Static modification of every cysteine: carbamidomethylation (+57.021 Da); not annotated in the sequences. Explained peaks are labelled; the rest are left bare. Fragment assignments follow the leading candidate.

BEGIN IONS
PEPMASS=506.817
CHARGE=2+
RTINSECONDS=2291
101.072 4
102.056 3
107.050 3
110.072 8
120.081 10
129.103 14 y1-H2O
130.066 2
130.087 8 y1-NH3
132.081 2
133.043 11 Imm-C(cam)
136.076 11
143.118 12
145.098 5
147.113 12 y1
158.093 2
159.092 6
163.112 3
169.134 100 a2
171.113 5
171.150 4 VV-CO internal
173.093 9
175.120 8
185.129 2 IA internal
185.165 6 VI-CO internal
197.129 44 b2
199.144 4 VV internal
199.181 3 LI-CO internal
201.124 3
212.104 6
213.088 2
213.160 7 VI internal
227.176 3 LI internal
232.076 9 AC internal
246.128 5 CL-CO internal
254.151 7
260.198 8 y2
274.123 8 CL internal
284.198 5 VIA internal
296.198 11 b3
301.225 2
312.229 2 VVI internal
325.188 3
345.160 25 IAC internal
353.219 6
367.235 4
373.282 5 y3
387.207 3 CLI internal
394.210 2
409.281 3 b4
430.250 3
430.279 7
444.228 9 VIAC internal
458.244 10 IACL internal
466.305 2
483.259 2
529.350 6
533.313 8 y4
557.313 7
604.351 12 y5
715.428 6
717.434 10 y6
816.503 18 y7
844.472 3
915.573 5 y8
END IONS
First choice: PVVIACLIK (high)
PTMs: only the fixed ones | Elemental formula: C47H85N11O11S | Bond coverage: 8 of 8 | Termini: one end was not made by the enzyme | Order taken from the database: none

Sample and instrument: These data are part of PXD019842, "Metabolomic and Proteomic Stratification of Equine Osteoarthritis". Sampled organism(s): Equus caballus. Conditions of this sample: material: synovial fluid; extract: native (no depletion). Proteins were subjected to digestion with trypsin. These spectra were measured on Q Exactive.